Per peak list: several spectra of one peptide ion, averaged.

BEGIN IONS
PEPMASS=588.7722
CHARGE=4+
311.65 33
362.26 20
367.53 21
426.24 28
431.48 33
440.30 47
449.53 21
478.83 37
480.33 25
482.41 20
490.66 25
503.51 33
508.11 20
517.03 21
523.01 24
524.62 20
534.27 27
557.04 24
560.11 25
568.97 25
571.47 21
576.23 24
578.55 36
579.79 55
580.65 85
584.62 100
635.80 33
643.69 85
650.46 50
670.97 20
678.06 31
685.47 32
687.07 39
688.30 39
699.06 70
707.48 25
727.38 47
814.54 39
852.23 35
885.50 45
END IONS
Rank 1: Q(-17.03)SGTRHTQTSSGGQAASSHEQAR
Conf.: high, 99%
Other candidates: none
Fragment assignments: y_4 = 503.51 | y_6 = 727.38 | y_7 = 814.54 | y_8 = 885.50 | y_11 2+ = 571.47 | y_13 2+ = 643.69 | y_14 2+ = 687.07 | y_17 2+ = 852.23 | b_6 = 650.46 | b_8 2+ = 440.30 | b_14 2+ = 699.06 | precursor-H2O 4+ = 584.62

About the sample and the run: The sample was prepared from Escherichia coli. Fragmentation | HCD. MS2 resolution: low (0.5 m/z tolerance).